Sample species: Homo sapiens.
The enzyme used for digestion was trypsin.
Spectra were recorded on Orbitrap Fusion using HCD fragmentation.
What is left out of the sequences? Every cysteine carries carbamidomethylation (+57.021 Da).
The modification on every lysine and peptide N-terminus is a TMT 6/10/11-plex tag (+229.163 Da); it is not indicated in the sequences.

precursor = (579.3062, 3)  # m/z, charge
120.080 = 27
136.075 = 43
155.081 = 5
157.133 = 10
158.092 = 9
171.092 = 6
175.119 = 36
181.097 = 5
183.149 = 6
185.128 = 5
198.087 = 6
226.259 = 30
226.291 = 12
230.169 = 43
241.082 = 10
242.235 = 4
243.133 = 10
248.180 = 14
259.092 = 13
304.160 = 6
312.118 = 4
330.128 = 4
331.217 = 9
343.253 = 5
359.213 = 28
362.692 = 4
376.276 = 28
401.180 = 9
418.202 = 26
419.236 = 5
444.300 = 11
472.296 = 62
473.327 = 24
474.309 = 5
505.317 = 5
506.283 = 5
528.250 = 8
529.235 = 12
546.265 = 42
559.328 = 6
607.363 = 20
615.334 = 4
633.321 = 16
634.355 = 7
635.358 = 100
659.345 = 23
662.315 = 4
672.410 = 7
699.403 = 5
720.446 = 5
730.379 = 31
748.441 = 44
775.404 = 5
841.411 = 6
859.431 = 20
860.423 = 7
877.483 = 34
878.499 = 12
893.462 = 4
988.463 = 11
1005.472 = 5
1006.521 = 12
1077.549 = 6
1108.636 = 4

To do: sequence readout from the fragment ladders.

Neutral precursor mass: 1734.897 Da, from m/z 579.3062 at charge 3+.

Take water plus a proton (19.018) as the start and read the y series from the C-terminus:
y1 175.119: +156.101 = R
y2 304.160: +129.041 = E
y3 418.202: +114.042 = N
y4 546.265: +128.063 = Q
y5 659.345: +113.080 = L/I
y6 730.379: +71.034 = A
y7 859.431: +129.052 = E
y8 988.463: +129.032 = E
Delta mass, final y ion to intact peptide (MH+): 747.44 = residues left unassigned

The b series is read from the N-terminus and starts from a proton (1.007):
b1 359.213: +358.206 = E with the terminal +229.16
b2 472.296: +113.083 = L/I
b3 635.358: +163.062 = Y
b4 748.441: +113.083 = L/I
b5 877.483: +129.042 = E
b6 1006.521: +129.038 = E
b7 1077.549: +71.028 = A

The matched sequence, ELYLEEALQNER, has a theoretical mass of 1734.899 Da. Caveat: nothing in these steps tells L from I.

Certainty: 99%
Fragment assignments: 635.358 b3, 472.296 b2, 748.441 b4, 136.075 Y immonium, 230.169 cleaved tag, 546.265 y4, 175.119 y1, 877.483 b5, 730.379 y6, 359.213 b1, 418.202 y3, 659.345 y5, 607.363 a3, 859.431 y7, 259.092 internal EE, 529.235 y4-NH3, 1006.521 b6, 444.300 a2, 988.463 y8, 157.133 internal AL-CO, 241.082 internal EE-H2O, 243.133 internal LE, 331.217 a1, 401.180 y3-NH3, 158.092 y1-NH3, 528.250 y4-H2O, 1077.549 b7, 304.160 y2, 841.411 y7-H2O, 720.446 a4, 185.128 internal AL, 330.128 internal EEA, 312.118 internal EEA-H2O